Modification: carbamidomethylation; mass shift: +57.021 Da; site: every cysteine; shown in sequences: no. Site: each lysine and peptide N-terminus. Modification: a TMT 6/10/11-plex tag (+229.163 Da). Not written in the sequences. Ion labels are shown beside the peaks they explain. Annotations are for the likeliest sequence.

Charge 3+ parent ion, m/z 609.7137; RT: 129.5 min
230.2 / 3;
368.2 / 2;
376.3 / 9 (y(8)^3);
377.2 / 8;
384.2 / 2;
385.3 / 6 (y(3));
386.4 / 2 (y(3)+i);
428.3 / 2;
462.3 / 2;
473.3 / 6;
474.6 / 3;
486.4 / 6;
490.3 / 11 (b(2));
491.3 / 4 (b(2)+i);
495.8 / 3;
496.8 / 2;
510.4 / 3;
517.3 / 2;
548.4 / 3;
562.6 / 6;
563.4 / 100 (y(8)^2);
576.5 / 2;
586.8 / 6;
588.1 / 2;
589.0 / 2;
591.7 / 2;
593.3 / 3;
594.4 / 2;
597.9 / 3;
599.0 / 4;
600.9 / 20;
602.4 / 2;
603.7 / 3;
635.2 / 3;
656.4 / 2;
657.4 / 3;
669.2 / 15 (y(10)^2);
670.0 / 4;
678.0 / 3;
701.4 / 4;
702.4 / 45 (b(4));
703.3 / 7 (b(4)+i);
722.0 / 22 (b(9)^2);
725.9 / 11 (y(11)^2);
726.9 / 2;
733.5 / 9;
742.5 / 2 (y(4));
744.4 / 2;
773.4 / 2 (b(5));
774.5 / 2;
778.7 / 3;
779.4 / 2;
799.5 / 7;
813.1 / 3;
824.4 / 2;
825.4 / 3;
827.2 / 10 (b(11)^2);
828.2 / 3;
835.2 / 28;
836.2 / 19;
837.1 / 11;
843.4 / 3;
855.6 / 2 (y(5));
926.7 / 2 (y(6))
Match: FLPDAQALKPIR (confidence 99%)
Modifications: only the fixed ones | Chemical formula: C80[13C]8H145N19[15N]2O20 | Calculated mass: 1826.1184 Da | Backbone bonds with an ion: 9 of 11 | Taxon: Homo sapiens | Observed mass: 1826.119 Da | Order not shown by the fragments: P3-D4, P10-I11

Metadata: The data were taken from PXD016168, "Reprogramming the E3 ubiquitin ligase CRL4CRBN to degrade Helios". Taxonomy: Homo sapiens. Recorded for this sample: run type: fraction series; strain: Jurkat; material: cells; health: T-cell acute lymphoblastic leukemia cell line; time: 4 hours; tmt channels: vehicle (DMSO) x3, ALV1 1 µM, ALV2 1 µM; fraction: 2. enzyme=trypsin. The spectra come from Orbitrap Fusion Lumos, and fragmentation was by CID. MS2 resolution: low (0.5 m/z tolerance).